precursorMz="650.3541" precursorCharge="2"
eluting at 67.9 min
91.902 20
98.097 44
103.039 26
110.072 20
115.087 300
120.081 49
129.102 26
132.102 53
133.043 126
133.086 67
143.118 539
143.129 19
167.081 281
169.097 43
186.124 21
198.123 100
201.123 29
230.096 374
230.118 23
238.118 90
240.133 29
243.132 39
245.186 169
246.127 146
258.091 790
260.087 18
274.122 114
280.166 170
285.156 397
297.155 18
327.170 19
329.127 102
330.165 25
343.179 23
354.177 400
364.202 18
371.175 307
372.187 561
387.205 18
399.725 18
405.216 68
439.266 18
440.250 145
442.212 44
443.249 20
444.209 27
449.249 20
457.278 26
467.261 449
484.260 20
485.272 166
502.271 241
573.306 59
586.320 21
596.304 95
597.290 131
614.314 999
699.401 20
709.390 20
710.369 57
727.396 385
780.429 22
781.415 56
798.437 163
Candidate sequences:
- (+57.02)-INSIEIAPC(+57.02)LL 0.70
Observed mass: 1298.694 Da
Peaks accounted for:
91.902 20 <?>
98.097 44 <?>
103.039 26 <?>
110.072 20 <?>
115.087 300 <?>
120.081 49 <?>
129.102 26 <?>
132.102 53 <y1>
133.043 126 <immonium C(cam)>
133.086 67 <?>
143.118 539 <a1>
143.129 19 <?>
167.081 281 <?>
169.097 43 <AP internal>
186.124 21 <?>
198.123 100 <?>
201.123 29 <SI internal>
230.096 374 <PC(+57.02)-CO internal>
230.118 23 <?>
238.118 90 <?>
240.133 29 <?>
243.132 39 <IE internal>
245.186 169 <y2>
246.127 146 <C(+57.02)L-CO internal>
258.091 790 <PC(+57.02) internal>
260.087 18 <?>
274.122 114 <C(+57.02)L internal>
280.166 170 <?>
285.156 397 <b2>
297.155 18 <?>
327.170 19 <?>
329.127 102 <APC(+57.02) internal>
330.165 25 <SIE internal>
343.179 23 <?>
354.177 400 <b3-H2O>
364.202 18 <?>
371.175 307 <PC(+57.02)L internal>
372.187 561 <b3>
387.205 18 <y3-H2O>
399.725 18 <?>
405.216 68 <y3>
439.266 18 <?>
440.250 145 <?>
442.212 44 <IAPC(+57.02) internal>
443.249 20 <SIEI internal>
444.209 27 <NSIE internal>
449.249 20 <?>
457.278 26 <a4>
467.261 449 <b4-H2O>
484.260 20 <y4-H2O>
485.272 166 <b4>
502.271 241 <y4>
573.306 59 <y5>
586.320 21 <a5>
596.304 95 <b5-H2O>
597.290 131 <b5-NH3>
614.314 999 <b5>
699.401 20 <a6>
709.390 20 <b6-H2O>
710.369 57 <b6-NH3>
727.396 385 <b6>
780.429 22 <b7-H2O>
781.415 56 <b7-NH3>
798.437 163 <b7>

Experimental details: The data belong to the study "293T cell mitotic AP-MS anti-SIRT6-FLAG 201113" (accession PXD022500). This one is from Homo sapiens. Experimental condition: strain: HEK293T; material: cells; treatment: paclitaxel (mitotic arrest); time: mitosis; medium: DMEM with 10% fetal bovine serum; extract: anti-FLAG immunoprecipitation, in-gel digest. For digestion, trypsin was used. Spectra from Q Exactive HF, fragmentation method HCD.